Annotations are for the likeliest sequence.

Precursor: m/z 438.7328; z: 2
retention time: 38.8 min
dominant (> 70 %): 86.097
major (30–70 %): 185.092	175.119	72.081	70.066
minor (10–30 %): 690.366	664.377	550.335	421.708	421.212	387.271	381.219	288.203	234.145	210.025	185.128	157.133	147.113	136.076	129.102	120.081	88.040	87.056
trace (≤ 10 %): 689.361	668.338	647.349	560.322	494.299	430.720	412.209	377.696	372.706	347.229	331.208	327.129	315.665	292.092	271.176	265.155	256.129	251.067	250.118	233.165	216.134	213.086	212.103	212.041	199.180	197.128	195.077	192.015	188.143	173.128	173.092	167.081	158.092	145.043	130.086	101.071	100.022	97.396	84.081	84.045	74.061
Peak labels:
- 175.119: y1 +R
- 288.203: y2 +L
- 387.271: y3 +V
- 550.335: y4 +Y
- 664.377: y5 +N
- 381.219: y6²⁺ +P
- 213.086: b2 +DP
- 327.129: b3 +N
- 158.092: y1-NH3
- 271.176: y2-NH3
- 647.349: y5-NH3
- 372.706: y6-NH3²⁺
- 195.077: b2-H2O
- 88.040: a1
- 185.092: a2
- 212.103: int. PN
- 70.066: P immonium
- 72.081: V immonium
- 86.097: L/I immonium
- 87.056: N immonium
- 136.076: Y immonium
Proposed peptides:
  DPNYVLR: confident, 99%
Mods: none
Formula: C39H61N11O12
Monoisotopic mass: 875.4501 Da
Precursor error: +1.1 ppm
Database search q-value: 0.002
From protein: Uncharacterized protein (PLOB_00033633, A0ABN8P0M1)
Protein positions: 1103-1109
Observed mass: 875.451 Da
Residues the ladder does not order: none

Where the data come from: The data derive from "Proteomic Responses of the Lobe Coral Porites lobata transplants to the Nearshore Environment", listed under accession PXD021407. Biological source: Porites lobata. Experimental condition: material: coral fragment; extract: host S9 post-mitochondrial protein fraction, tryptic digest. Enzymatic digestion was performed using trypsin. These are HCD spectra acquired on Q Exactive.